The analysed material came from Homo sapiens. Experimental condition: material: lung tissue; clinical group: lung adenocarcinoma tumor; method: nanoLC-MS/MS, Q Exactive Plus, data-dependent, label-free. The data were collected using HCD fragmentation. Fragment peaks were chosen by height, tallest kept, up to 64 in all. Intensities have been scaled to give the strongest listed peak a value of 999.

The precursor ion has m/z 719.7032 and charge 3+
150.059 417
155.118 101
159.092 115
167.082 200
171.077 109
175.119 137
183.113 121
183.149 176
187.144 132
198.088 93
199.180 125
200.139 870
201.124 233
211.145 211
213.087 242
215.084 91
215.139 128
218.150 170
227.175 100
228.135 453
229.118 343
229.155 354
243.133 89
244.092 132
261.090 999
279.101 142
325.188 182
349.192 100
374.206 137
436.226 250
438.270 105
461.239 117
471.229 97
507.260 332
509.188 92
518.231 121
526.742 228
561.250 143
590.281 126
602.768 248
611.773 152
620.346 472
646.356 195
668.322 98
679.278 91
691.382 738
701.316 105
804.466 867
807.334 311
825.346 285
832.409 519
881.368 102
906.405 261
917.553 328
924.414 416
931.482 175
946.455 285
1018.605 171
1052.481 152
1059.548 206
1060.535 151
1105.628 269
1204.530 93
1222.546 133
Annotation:
218.150	y_2 +AK
349.192	y_3 +M
436.226	y_4 +S
507.260	y_5 +A
620.346	y_6 +L
691.382	y_7 +A
804.466	y_8 +L
917.553	y_9 +L
1018.605	y_10 +T
1105.628	y_11 +S
244.092	b_2 +EN
825.346	b_7
924.414	b_8 +V
1052.481	b_9 +Q
526.742	b_9^2
200.139	y_2-H2O
201.124	y_2-NH3
679.278	b_6-H2O
807.334	b_7-H2O
906.405	b_8-H2O
518.231	b_9-NH3^2
561.250	b_10-H2O^2
1222.546	b_11-H2O
611.773	b_11-H2O^2
668.322	b_12-H2O^2
187.144	TL-CO internal
199.180	LL-CO internal
215.139	TL internal
227.175	LL internal
228.135	QV internal
Proposed sequence: ENTNHTQVQSTLLALASMAK, 99%
Modified residues: none
Elemental formula: C90H153N27O32S
Precursor error: -0.8 ppm
Residues whose order the peaks leave open: E1-N2, T3-Q7, A19-K20